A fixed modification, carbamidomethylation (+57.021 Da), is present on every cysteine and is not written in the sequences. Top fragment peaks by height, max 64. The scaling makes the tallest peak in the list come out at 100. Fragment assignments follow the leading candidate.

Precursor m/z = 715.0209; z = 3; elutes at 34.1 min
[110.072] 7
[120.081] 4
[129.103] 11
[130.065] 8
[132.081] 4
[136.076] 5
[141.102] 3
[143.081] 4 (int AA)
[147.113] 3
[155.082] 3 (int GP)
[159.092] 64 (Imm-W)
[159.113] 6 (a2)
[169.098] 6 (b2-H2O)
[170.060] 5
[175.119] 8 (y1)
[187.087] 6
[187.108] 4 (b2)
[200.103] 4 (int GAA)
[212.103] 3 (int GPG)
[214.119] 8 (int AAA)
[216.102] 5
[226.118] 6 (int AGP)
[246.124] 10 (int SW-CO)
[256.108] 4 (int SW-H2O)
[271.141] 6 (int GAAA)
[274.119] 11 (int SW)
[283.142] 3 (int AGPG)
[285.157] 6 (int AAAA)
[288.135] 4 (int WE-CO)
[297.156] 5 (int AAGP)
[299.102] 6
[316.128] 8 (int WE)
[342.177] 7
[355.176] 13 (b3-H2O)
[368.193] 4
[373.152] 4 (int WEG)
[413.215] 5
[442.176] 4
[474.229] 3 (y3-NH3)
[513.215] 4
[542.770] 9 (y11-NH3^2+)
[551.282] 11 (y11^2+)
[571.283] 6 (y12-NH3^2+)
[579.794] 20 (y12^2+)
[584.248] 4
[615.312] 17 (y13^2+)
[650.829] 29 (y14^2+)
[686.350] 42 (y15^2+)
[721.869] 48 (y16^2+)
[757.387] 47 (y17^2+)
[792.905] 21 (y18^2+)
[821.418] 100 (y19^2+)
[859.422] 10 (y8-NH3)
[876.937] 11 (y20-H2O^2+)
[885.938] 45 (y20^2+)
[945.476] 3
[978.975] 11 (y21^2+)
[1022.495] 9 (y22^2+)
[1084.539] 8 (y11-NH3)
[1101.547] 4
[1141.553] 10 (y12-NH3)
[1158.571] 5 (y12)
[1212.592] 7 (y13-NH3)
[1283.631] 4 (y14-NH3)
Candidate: VSWEGAAAAAAGPGAGGSALRCR
Estimated confidence: almost certain, 99%
Modifications: only the fixed ones
Calculated mass: 2142.0389 Da
Share of listed intensity explained: 87%
Backbone bonds with an ion: 13 of 22
Measured neutral mass: 2142.041 Da
Order not shown by the fragments: P13-C22

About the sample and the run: Sample details: run type: standard. The method of fragmentation was HCD. These are synthetic peptides, not a digest.